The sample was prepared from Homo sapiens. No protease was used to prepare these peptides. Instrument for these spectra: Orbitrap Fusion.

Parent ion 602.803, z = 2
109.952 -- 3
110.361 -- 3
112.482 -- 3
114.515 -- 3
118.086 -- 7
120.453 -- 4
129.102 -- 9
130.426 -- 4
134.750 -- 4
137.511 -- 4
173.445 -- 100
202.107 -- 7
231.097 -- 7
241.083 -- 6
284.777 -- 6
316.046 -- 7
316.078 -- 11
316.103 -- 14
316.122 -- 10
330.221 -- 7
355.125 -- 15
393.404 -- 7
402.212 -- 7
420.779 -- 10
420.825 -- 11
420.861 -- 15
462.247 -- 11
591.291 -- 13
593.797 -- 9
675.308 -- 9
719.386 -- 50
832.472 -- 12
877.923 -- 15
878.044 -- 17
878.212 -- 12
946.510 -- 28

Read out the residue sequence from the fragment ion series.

The precursor has m/z 602.803 and charge 2+, which gives a neutral mass of 1203.591 Da.

y ladder, starting at 19.018 for water plus a proton, read from the C-terminus:
y ion 462.247: +443.229 = a gap that this step does not resolve
y ion 591.291: +129.044 = E
y ion 719.386: +128.095 = K
y ion 832.472: +113.086 = L/I
y ion 946.510: +114.038 = N
Gap from the last y ion to MH+: 258.09 = perhaps E + E

Together the steps give [gap 258.09]NLKE[gap 443.229], with each open stretch written as its mass. Any L could be I.

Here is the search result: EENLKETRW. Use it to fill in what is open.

258.09 = EE (calculated 258.085)
443.229 = TRW (calculated 443.228)
The peptide's calculated mass is 1203.588 Da.

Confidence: 99%
Explained peaks:
mz,ion
231.097,a2
241.083,b2-H2O
355.125,b3-H2O
462.247,y3
591.291,y4
593.797,precursor-H2O++
719.386,y5
832.472,y6
946.510,y7